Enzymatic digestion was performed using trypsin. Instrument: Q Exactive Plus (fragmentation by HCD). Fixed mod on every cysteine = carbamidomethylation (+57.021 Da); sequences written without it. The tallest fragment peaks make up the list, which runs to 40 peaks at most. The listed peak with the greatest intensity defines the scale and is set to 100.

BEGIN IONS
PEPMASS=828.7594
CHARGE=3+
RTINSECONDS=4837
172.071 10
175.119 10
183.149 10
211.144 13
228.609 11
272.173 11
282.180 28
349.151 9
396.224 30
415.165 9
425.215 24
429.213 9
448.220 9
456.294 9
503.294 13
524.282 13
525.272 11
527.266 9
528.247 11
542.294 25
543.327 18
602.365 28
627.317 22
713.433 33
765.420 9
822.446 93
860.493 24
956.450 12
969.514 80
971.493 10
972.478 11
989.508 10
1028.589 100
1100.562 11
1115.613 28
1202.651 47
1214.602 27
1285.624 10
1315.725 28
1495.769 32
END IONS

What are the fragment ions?
mz,ion
822.45,y7
969.51,y8
1495.77,y13
396.22,internal PLAN
282.18,internal PLA
602.37,y5
1214.60,y10
542.29,b6
425.22,b5-H2O
503.29,y4
524.28,b6-H2O
211.14,internal PL
1100.56,y9
972.48,b10-NH3
525.27,b6-NH3
989.51,b10
175.12,y1
172.07,b2
1285.62,y11
971.49,b10-H2O
183.15,internal PL-CO
527.27,internal PLANM
765.42,y6
349.15,internal NAY
448.22,internal VNAY

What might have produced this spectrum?
GNATVVNAYVPLANMFGYVNTLR
Estimated probability: 99%

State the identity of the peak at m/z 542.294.
Ion b6 is the peak at m/z 542.294: the first 6 residues (GNATVV), charge 1+.

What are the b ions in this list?
b2, b6 and b10.

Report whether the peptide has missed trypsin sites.
The peptide contains none.

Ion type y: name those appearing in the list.
y1, y4, y5, y6, y7, y8, y9, y10, y11 and y13.